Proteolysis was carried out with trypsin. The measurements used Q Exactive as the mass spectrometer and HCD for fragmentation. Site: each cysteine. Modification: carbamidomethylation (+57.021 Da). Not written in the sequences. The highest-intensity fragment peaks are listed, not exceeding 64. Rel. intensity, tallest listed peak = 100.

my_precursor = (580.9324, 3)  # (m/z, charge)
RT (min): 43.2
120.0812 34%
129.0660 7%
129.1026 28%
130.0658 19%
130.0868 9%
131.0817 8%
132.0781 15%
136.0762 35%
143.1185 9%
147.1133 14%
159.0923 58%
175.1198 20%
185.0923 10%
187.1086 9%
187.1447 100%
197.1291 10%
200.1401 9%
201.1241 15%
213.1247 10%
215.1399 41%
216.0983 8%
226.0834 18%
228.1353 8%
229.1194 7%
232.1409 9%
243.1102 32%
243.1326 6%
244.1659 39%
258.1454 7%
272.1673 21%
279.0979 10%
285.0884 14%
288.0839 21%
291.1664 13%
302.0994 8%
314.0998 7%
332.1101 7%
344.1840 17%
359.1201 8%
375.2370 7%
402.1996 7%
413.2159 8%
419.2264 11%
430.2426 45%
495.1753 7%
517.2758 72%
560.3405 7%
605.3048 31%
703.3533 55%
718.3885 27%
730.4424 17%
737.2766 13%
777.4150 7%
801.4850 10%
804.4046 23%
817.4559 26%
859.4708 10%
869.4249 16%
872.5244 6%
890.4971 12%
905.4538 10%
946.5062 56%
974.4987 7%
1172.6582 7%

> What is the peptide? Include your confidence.
NQYDTDVTTWSPTGR
How sure: 99%

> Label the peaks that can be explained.
175.1198 y1; 232.1409 y2; 430.2426 y4; 517.2758 y5; 703.3533 y6; 804.4046 y7; 905.4538 y8; 243.1102 b2; 737.2766 b6; 413.2159 y4-NH3; 226.0834 b2-NH3; 314.0998 int. DTD-H2O; 332.1101 int. DTD; 495.1753 int. YDTD; 136.0762 immonium Y; 159.0923 immonium W

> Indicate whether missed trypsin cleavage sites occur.
No site was missed.